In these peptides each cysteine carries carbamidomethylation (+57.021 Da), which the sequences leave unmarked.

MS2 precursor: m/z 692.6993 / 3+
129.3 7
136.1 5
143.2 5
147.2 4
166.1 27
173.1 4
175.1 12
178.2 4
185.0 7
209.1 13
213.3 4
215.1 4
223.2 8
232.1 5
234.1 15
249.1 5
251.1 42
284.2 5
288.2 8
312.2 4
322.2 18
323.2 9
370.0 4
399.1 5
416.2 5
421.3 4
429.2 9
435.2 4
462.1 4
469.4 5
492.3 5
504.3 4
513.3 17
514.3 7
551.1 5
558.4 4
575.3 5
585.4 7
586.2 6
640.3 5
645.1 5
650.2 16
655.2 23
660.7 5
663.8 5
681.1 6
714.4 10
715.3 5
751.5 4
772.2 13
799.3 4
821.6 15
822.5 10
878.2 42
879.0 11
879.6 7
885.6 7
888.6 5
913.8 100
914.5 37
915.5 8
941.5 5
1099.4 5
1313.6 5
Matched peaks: 175.1: y1 +R; 513.3: y5; 914.5: y9; 585.4: y11(2+) +RV; 650.2: y12(2+) +E; 714.4: y13(2+) +E; 772.2: y14(2+) +D; 821.6: y15(2+) +V; 878.2: y16(2+) +L; 913.8: y17(2+) +A; 655.2: y18(3+) +H; 251.1: b2 +IH; 322.2: b3 +A; 435.2: b4 +L; 312.2: y3-17; 234.1: b2-17; 209.1: b4-18(2+); 223.2: a2; 514.3: y5 M+1; 915.5: y9 M+1
Ranked matches:
#1 IHALVDEERVNTADALGPR | high, 99%
Mods: none
Chemical formula: C88H146N28O30
Monoisotopic mass: 2075.0760 Da
Precursor mass error: +0.1 ppm
Explained intensity: 61%
Bond coverage: 11 of 18
Protein: Cob(II)yrinic acid a,c-diamide reductase (bluB, I7GFC4)
Location: 71-89
Organism: Mycolicibacterium smegmatis
Observed mass: 2075.076 Da
Order not shown by the fragments: R9-V10, N11-D14, A15-P18

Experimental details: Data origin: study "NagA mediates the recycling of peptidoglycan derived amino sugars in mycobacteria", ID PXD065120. Species of origin: Mycolicibacterium smegmatis. Conditions of this sample: material: whole cells; medium: Middlebrook 7H9; time: mid-exponential phase (OD600 0.8); genotype: wild type. Digestion: trypsin. Run on Orbitrap Fusion. Fragment masses are of low resolution, good to about 0.5 m/z.